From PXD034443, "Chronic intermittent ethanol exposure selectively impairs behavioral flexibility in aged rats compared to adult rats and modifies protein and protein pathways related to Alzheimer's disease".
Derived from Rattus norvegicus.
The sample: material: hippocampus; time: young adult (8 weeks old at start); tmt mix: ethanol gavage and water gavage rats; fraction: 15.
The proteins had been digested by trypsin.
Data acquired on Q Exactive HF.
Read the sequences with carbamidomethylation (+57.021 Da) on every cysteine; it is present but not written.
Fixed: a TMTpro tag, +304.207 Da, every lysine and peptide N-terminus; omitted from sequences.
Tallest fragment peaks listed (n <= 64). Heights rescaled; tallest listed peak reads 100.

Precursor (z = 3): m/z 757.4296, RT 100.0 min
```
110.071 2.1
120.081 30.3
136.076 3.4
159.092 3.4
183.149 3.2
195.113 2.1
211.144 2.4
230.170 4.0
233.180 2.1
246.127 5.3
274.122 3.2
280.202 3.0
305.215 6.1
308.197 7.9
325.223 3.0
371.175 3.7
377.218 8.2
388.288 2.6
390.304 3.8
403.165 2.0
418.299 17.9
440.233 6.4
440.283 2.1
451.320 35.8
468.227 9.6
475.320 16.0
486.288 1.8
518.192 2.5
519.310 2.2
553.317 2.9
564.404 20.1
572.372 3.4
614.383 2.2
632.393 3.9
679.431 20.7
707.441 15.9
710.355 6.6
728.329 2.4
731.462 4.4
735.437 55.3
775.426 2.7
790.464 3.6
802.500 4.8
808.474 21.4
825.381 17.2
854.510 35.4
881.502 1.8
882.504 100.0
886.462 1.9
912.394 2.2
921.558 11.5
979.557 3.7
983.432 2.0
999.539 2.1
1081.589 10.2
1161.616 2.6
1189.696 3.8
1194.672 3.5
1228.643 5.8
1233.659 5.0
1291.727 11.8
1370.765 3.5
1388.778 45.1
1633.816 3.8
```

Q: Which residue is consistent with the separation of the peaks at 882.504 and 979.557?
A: The step is 97.053; proline (P) has residue mass 97.053 and matches it.

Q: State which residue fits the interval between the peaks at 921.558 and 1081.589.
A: The spacing comes out at 160.031. That corresponds to cysteine (C) with carbamidomethylation, residue mass 160.031.

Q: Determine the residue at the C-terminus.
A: K, lysine.

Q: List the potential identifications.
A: IGPYFPPLCLEDLK
Match confidence: secure

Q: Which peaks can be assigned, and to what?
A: y1 (451.320), y2 (564.404), y3 (679.431), y4 (808.474), y5 (921.558), y6 (1081.589), y7 (1194.672), y8 (1291.727), y9 (1388.778), b1 (418.299), b2 (475.320), b3 (572.372), b4 (735.437), b5 (882.504), b6 (979.557), b8 (1189.696), y4-H2O (790.464), y9-H2O (1370.765), a1 (390.304), a4 (707.441), a5 (854.510), PL-CO internal (183.149), PP internal (195.113), PL internal (211.144), LC-CO internal (246.127), LC internal (274.122), PPL internal (308.197), PLC internal (371.175), CLE internal (403.165), PPLC internal (468.227), CLED internal (518.192), PPLCLE internal (710.355), PLCLED internal (728.329), Imm-F (120.081), Imm-Y (136.076), whole tag (305.215)

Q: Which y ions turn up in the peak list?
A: y1, y2, y3, y4, y5, y6, y7, y8 and y9.

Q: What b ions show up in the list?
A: b1, b2, b3, b4, b5, b6 and b8.

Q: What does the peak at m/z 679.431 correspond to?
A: Assignment for m/z 679.431: y3, i.e. the last 3 residues (DLK), charge 1+.